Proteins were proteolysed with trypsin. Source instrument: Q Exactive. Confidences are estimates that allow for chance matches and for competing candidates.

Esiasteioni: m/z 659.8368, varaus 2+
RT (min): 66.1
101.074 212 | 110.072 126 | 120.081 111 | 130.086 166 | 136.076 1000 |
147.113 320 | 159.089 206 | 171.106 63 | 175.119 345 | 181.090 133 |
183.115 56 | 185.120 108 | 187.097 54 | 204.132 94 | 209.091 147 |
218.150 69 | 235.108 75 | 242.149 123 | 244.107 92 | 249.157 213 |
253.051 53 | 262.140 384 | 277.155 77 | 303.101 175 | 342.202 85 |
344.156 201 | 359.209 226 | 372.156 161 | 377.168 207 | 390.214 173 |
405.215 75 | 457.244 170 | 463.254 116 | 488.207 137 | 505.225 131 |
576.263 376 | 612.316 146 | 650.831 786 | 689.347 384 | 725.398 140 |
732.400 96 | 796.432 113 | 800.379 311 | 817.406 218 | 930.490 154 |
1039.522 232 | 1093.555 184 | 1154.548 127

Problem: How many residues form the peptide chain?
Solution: 11 residues.

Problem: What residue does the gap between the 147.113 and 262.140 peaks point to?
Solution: The match is aspartate (D): gap 115.027, residue mass 115.027.

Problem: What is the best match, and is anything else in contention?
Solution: QPYLQLAQDDK, probability 99%

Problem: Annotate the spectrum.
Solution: 147.113 = y1 | 262.140 = y2 | 377.168 = y3 | 505.225 = y4 | 576.263 = y5 | 689.347 = y6 | 817.406 = y7 | 930.490 = y8 | 1093.555 = y9 | 130.086 = y1-NH3 | 800.379 = y7-NH3 | 209.091 = b2-NH3 | 372.156 = b3-NH3 | 612.316 = b5-H2O | 725.398 = b6-H2O | 796.432 = b7-H2O | 1039.522 = b9-H2O | 1154.548 = b10-H2O | 650.831 = p-H2O++ | 242.149 = internal-LQ | 277.155 = internal-YL | 405.215 = internal-YLQ | 136.076 = imm Y